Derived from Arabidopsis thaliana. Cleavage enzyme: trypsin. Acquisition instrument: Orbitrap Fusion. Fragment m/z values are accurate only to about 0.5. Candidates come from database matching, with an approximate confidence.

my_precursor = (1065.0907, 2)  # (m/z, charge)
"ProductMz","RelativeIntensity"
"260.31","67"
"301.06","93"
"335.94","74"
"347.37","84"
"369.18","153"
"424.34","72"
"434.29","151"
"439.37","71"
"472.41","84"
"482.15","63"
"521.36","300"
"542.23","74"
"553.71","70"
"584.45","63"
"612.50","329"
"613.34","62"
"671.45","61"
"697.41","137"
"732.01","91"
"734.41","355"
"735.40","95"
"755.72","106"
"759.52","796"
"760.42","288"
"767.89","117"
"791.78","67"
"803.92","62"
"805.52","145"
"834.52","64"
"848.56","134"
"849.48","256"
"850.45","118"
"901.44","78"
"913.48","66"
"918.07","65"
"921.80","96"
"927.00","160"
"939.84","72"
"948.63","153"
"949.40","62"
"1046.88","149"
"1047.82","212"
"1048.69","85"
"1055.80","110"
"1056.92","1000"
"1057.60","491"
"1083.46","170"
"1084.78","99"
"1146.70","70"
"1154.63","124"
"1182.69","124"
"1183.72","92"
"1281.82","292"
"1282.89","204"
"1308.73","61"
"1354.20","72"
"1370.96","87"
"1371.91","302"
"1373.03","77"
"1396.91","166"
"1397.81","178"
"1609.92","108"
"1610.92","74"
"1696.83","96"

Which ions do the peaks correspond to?
260.31,y2 +IK
347.37,y3 +S
434.29,y4 +S
521.36,y5 +S
734.41,y7 +NV
848.56,y8 +N
1370.96,y14
612.50,b5
759.52,b6 +F
913.48,b8 +PG
1182.69,b11 +GIV
1281.82,b12 +V
755.72,b14++ +NN
369.18,b3-NH3
584.45,a5
613.34,b5 M+1
735.40,y7 M+1
760.42,b6 M+1
1183.72,b11 M+1
1282.89,b12 M+1

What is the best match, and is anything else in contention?
NRDLIFPGGIVVNNVSSSIK, near certain

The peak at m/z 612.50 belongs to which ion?
That's b5 at m/z 612.50, in other words the first 5 residues (NRDLI), charge 1+.